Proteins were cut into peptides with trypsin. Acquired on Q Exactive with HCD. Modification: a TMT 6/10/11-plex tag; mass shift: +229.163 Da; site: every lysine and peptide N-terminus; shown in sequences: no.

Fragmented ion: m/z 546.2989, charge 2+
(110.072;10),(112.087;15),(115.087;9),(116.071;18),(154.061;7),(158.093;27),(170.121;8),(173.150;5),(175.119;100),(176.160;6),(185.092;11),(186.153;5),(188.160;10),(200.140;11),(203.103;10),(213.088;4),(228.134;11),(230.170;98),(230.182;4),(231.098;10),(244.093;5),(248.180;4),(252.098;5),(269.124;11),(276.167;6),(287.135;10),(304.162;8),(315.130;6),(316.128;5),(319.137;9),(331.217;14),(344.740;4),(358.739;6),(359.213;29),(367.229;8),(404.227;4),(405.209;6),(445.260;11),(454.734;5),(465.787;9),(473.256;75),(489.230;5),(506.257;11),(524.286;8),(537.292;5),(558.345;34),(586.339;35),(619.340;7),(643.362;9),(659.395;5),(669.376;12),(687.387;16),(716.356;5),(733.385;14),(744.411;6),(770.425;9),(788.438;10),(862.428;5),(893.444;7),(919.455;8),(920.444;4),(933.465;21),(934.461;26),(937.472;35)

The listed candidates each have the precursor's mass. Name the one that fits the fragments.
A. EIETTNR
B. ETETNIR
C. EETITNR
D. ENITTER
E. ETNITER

D: ENITTER. Matching b and y ions: 3 for A, 3 for B, 3 for C, 11 for D and 7 for E.

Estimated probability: 0.99
Fragment matches:
- 175.12: y1 +R
- 304.16: y2 +E
- 405.21: y3 +T
- 506.26: y4 +T
- 619.34: y5 +I
- 733.39: y6 +N
- 359.21: b1 +E
- 473.26: b2 +N
- 586.34: b3 +I
- 687.39: b4 +T
- 788.44: b5 +T
- 158.09: y1-NH3
- 287.14: y2-NH3
- 489.23: y4-NH3
- 716.36: y6-NH3
- 669.38: b4-H2O
- 770.43: b5-H2O
- 331.22: a1
- 445.26: a2
- 558.35: a3
- 659.40: a4
- 537.29: precursor-H2O++
- 185.09: internal TT-H2O
- 200.14: internal NI-CO
- 203.10: internal TT
- 213.09: internal TE-H2O
- 228.13: internal NI
- 231.10: internal TE
- 112.09: immonium R-NH3
- 230.17: cleaved tag